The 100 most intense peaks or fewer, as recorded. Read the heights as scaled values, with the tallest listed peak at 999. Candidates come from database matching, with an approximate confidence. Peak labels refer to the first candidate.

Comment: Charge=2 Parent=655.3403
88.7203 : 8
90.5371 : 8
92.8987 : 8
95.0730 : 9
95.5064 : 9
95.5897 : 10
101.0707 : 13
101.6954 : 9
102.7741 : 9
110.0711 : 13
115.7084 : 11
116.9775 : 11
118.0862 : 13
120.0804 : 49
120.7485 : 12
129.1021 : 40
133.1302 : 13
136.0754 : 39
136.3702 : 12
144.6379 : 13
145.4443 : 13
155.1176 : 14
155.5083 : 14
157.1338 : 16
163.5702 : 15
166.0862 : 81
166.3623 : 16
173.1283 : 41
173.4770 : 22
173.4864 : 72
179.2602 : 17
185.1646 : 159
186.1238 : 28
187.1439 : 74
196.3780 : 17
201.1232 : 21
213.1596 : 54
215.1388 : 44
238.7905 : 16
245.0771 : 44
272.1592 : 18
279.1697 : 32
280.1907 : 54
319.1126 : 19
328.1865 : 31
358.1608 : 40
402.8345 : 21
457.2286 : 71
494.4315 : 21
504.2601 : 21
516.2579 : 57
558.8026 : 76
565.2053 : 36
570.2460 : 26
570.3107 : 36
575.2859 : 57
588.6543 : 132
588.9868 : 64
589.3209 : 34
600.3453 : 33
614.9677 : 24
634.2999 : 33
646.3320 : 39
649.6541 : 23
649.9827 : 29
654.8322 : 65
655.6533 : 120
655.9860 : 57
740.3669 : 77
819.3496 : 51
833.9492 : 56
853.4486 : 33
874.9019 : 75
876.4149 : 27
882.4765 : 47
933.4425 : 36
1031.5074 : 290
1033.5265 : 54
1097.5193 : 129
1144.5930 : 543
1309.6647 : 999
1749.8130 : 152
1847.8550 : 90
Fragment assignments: 120.0804 imm. F | 166.0862 y1 | 185.1646 a2 | 213.1596 b2 | 279.1697 y2 | 328.1865 b3 | 358.1608 internal IDE | 457.2286 b4 | 516.2579 b9++ | 570.3107 b5 | 646.3320 precursor-H2O++ | 740.3669 y6 | 853.4486 y7 | 1031.5074 b9 | 1033.5265 y9-CH4SO | 1097.5193 y9 | 1144.5930 b10 | 1309.6647 precursor
Top hit: VIDEIGKM[+15.9949]ELF
Reliability: 99%
PTMs: oxidation on M8 | Theoretical neutral mass: 1308.6635 Da | Bond coverage: 6 of 10 | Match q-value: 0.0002 | Species: Homo sapiens | Order not fixed by the main ion series: V1-I2, G6-E9

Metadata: Organism of origin: Homo sapiens. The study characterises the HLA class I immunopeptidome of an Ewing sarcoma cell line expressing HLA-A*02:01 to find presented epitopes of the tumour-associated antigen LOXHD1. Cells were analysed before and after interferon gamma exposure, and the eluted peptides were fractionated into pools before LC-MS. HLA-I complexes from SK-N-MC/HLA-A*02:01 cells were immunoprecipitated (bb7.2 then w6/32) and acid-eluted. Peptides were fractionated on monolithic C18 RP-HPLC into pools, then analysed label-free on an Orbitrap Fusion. Experimental condition: run type: fraction series; strain: SK-N-MC expressing HLA-A*02:01; material: cells; health: Ewing sarcoma; treatment: untreated; extract: HLA class I peptides (bb7.2 immunoprecipitation); fraction: 4. Take into account that no protease digestion was applied to these peptides. Mass spectrometer used: Orbitrap Fusion.